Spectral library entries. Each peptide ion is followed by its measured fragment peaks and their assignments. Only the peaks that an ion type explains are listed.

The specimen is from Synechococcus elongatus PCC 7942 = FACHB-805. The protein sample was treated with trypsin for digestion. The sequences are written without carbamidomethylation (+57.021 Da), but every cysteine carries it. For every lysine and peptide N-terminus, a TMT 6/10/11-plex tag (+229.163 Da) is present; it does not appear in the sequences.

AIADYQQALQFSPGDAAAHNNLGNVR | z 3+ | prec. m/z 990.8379
600.3558:1.000 [b(4)] 1405.6942:0.552 [y(14)] 136.0758:0.483 [imm(Y)] 891.4776:0.462 [b(6)]
763.4194:0.394 [b(5)] 1019.5372:0.287 [b(7)] 1136.5938:0.283 [y(11)] 1090.5740:0.273 [b(8)]
1492.7284:0.228 [y(15)] 1639.7964:0.197 [y(16)] 1203.6576:0.182 [b(9)] 923.4812:0.172 [y(8)]
230.1704:0.166 [intact tag] 786.4224:0.156 [y(7)] 703.3508:0.151 [y(14)^2] 175.1192:0.146 [y(1)]
414.2919:0.127 [b(2)] 485.3284:0.125 [b(3)] 120.0812:0.119 [imm(F)] 994.5179:0.115 [y(9)]
445.2513:0.110 [y(4)] 270.1086:0.109 [int. PGD] 1065.5558:0.109 [y(10)] 301.2074:0.104 [b(1)]
292.1295:0.102 [int. YQ] 110.0717:0.099 [imm(H)] 672.3773:0.091 [y(6)] 242.1501:0.088 [int. LQ]
1388.6783:0.086 [y(14)-NH3] 257.1243:0.081 [int. QQ] 1331.7209:0.077 [b(10)] 1308.6392:0.075 [y(13)]
1768.8596:0.066 [y(17) M+1] 200.1032:0.063 [int. QA] 1750.8271:0.063 [y(17)-NH3] 1251.6189:0.060 [y(12)]
558.3364:0.058 [y(5)] 313.1871:0.052 [int. QAL] 363.1669:0.052 [int. QFS] 568.8003:0.051 [y(11)^2]
185.1286:0.051 [int. IA] 1767.8517:0.048 [y(17)] 462.2436:0.046 [y(8)^2] 746.8660:0.043 [y(15)^2]
341.1456:0.042 [int. PGDA] 172.1082:0.041 [int. QA-CO] 412.1829:0.036 [int. PGDAA] 1073.5535:0.034 [b(8)-NH3]
157.1336:0.033 [int. IA-CO]
Posterior probability: 0.99

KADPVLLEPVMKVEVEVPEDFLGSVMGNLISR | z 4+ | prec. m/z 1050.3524
387.2500:1.000 [b(3)^2] 541.8530:0.332 [b(6)^2] 1033.5459:0.268 [y(10)] 485.3108:0.250 [b(5)^2]
662.9161:0.232 [b(8)^2] 1634.8232:0.221 [y(15)] 773.4924:0.215 [b(3)] 230.1705:0.194 [intact tag]
598.3950:0.167 [b(7)^2] 342.1300:0.141 [int. PED] 1438.2711:0.128 [y(24)^2 M+1] 1233.2383:0.111 [b(16)^2]
790.4246:0.109 [y(7)] 1293.7012:0.107 [y(12)] 1146.6306:0.092 [y(11)] 659.3842:0.090 [y(6)]
120.0812:0.089 [imm(F)] 175.1192:0.081 [y(1)] 1324.8260:0.071 [b(8)] 435.7764:0.070 [b(4)^2]
976.5256:0.067 [y(9)] 1282.7715:0.060 [b(17)^2] 1437.7698:0.060 [y(24)^2] 913.5400:0.057 [int. PVMKVE]
1082.7002:0.051 [b(6)] 197.1288:0.050 [int. PV] 169.1337:0.048 [int. PV-CO] 969.6156:0.048 [b(5)]
889.4938:0.048 [y(8)] 1408.7244:0.047 [y(13)] 822.4945:0.046 [b(16)^3] 685.4266:0.045 [int. PVMK]
227.1029:0.045 [int. EP] 489.1988:0.039 [int. PEDF] 784.4954:0.037 [int. PVMKV] 1119.1802:0.035 [b(14)^2]
1195.7836:0.032 [b(7)] 1733.8911:0.031 [y(16)] 199.1080:0.030 [int. EP-CO] 587.4282:0.029 [b(1)]
310.2127:0.029 [int. PVL] 262.1512:0.028 [y(2)] 375.2354:0.027 [y(3)] 229.1186:0.026 [int. VE]
Posterior probability: 0.90

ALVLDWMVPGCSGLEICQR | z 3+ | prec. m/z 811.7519
741.4708:1.000 [b(5)] 1276.5782:0.549 [y(11)] 159.0919:0.515 [imm(W)] 927.5504:0.324 [b(6)]
513.3602:0.255 [b(3)] 230.1705:0.192 [intact tag] 414.2914:0.169 [b(2)] 626.4438:0.161 [b(4)]
1179.5250:0.155 [y(10)] 1058.5908:0.142 [b(7)] 962.4722:0.135 [y(8)] 175.1191:0.130 [y(1)]
875.4406:0.100 [y(7)] 576.2925:0.096 [y(4)] 899.5557:0.090 [a(6)] 705.3347:0.081 [y(5)]
301.2074:0.081 [b(1)] 463.2084:0.080 [y(3)] 133.0432:0.078 [imm(C(cam))] 315.1122:0.076 [int. PGC]
155.0816:0.075 [int. PG] 638.7923:0.061 [y(11)^2] 1122.5038:0.052 [y(9)] 446.1820:0.042 [y(3)-NH3]
1259.5551:0.038 [y(11)-NH3] 158.0926:0.035 [y(1)-NH3] 818.4177:0.032 [y(6)] 1157.6598:0.032 [b(8)]
485.3647:0.030 [a(3)] 1030.5957:0.030 [a(7)] 229.1186:0.029 [int. LD] 303.1779:0.026 [y(2)]
572.2498:0.025 [int. PGCSGL] 286.1512:0.024 [y(2)-NH3] 302.1134:0.023 [int. DW] 386.2964:0.023 [a(2)]
1375.6486:0.022 [y(12)] 273.2127:0.022 [a(1)]
Posterior probability: 0.99

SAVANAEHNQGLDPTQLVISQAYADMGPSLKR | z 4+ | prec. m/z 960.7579
872.4680:1.000 [b(7)] 768.8843:0.851 [b(13)^2] 110.0718:0.776 [imm(H)] 1017.6085:0.463 [y(7)]
509.3080:0.461 [y(7)^2] 562.2888:0.454 [b(9)^2] 1652.8651:0.449 [y(13)] 505.2677:0.448 [b(8)^2]
654.8290:0.438 [b(11)^2] 1152.6332:0.396 [y(19)^2] 672.3882:0.339 [b(5)] 743.4252:0.329 [b(6)]
327.1665:0.321 [int. PTQ] 1765.9504:0.319 [y(14)] 626.3182:0.318 [b(10)^2] 760.3717:0.310 [b(13)-NH3^2]
440.2508:0.274 [int. PTQL] 487.3080:0.269 [b(3)] 230.1705:0.260 [intact tag] 826.9360:0.248 [y(13)^2]
1437.7723:0.245 [y(11)] 1366.7385:0.235 [y(10)] 175.1192:0.229 [y(1)] 883.4777:0.208 [y(14)^2]
558.3457:0.207 [b(4)] 1203.6740:0.201 [y(9)] 539.3194:0.196 [int. PTQLV] 309.1559:0.186 [int. PTQ-H2O]
886.5682:0.180 [y(6)] 933.0152:0.170 [y(15)^2] 1132.6359:0.158 [y(8)] 1009.5276:0.158 [b(8)]
711.3712:0.156 [b(12)^2] 844.4726:0.156 [a(7)] 1865.0211:0.147 [y(15)] 1536.7609:0.142 [b(13)]
646.3157:0.142 [b(11)-NH3^2] 252.1094:0.125 [int. HN] 388.2397:0.123 [b(2)] 989.5613:0.111 [y(16)^2]
931.9630:0.109 [b(16)^2] 988.5073:0.108 [b(17)^2] 1565.8335:0.105 [y(12)] 243.1090:0.103 [int. NQ]
858.9290:0.099 [b(15)-H2O^2] 829.5477:0.096 [y(5)] 719.3893:0.089 [y(11)^2] 1144.1230:0.085 [y(19)-NH3^2]
923.4542:0.080 [b(16)-NH3^2] 1978.0966:0.077 [y(16)] 617.8033:0.075 [b(10)-NH3^2] 1123.5695:0.075 [b(9)]
1210.1503:0.069 [y(20)^2] 869.5417:0.068 [y(6)-NH3]
Posterior probability: 0.99

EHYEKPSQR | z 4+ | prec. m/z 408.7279
136.0759:1.000 [imm(Y)] 230.1704:0.842 [intact tag] 496.2719:0.570 [b(2)] 110.0717:0.547 [imm(H)]
359.2128:0.538 [b(1)] 487.2618:0.323 [y(4)] 175.1191:0.238 [y(1)] 422.7638:0.198 [y(5)^2]
331.2179:0.194 [a(1)] 487.2856:0.180 [y(6)^2] 568.8168:0.178 [y(7)^2] 468.2769:0.163 [a(2)]
248.6395:0.144 [b(2)^2] 390.2095:0.109 [y(3)] 394.6924:0.081 [b(4)^2] 167.0817:0.068 [int. PS-H2O]
265.1186:0.067 [int. YE-CO] 487.3081:0.066 [int. EK] 470.2350:0.066 [y(4)-NH3] 478.2812:0.050 [y(6)-H2O^2]
158.0925:0.048 [y(1)-NH3] 382.5497:0.042 [b(5)^3] 573.3215:0.038 [b(5)^2] 286.1507:0.036 [y(2)-NH3]
244.1348:0.035 [y(4)^2] 373.1828:0.035 [y(3)-NH3] 650.3707:0.033 [int. YEK] 330.1718:0.031 [b(3)^2]
112.0874:0.031 [imm(R-NH3)] 216.0979:0.030 [int. SQ] 293.1131:0.030 [int. YE] 185.0920:0.029 [int. PS]
Posterior probability: 0.99

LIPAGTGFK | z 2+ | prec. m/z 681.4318
343.2544:1.000 [b(1)] 230.1704:0.839 [intact tag] 906.5249:0.804 [y(7)] 456.3385:0.545 [b(2)]
315.2595:0.346 [a(1)] 376.2757:0.226 [y(1)] 428.3436:0.188 [a(2)] 738.4345:0.140 [y(5)]
580.3657:0.114 [y(3)] 1019.6086:0.103 [y(8)] 809.4720:0.093 [y(6)] 120.0811:0.066 [imm(F)]
888.5169:0.040 [y(7)-H2O] 523.3427:0.037 [y(2)] 226.1187:0.037 [int. PAG] 327.1665:0.033 [int. PAGT]
453.7662:0.027 [y(7)^2] 531.2570:0.026 [int. PAGTGF] 624.4282:0.025 [b(4)]
Posterior probability: 0.99